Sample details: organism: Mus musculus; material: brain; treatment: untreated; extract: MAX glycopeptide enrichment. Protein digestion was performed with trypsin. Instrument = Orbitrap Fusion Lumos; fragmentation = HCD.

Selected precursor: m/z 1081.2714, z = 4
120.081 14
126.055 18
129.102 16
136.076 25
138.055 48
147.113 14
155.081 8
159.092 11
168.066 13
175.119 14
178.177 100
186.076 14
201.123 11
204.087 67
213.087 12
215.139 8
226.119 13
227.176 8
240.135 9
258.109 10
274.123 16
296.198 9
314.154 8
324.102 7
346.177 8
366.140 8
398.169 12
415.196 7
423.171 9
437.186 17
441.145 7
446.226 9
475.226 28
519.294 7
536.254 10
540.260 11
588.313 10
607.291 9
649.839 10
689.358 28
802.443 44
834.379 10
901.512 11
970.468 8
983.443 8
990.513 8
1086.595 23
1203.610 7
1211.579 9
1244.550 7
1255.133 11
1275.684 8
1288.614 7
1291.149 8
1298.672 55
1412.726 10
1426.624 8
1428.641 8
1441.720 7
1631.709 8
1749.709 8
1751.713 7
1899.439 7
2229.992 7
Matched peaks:
175.12  y1 +R
475.23  y4 +GNE
588.31  y5 +I
689.36  y6 +T
802.44  y7 +I
901.51  y8 +V
1086.60  y10 +GQ
1298.67  y12 +PD
649.84  y12++
1255.13  y23++
274.12  b2 +LC[+57.0215]
437.19  b3 +Y
536.25  b4 +V
607.29  b5 +A
398.17  int. PDGQ
423.17  int. C[+57.0215]YV
120.08  imm(F)
136.08  imm(Y)
Peptide matches:
- LC[+57.0215]YVALDFEQEMATAASSSSLEKSYELPDGQVITIGNER | 90%
PTMs: carbamidomethylation on C2 | Theoretical neutral mass: 4321.0406 Da | Mass error: +3.7 ppm | Explained intensity: 36% | Cleavages seen: 13 of 38 | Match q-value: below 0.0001 | Observed mass: 4321.056 Da | Stretches of unproven order: L1-C2, L6-A16, S17-L27, P28-D29, G30-Q31, G36-E38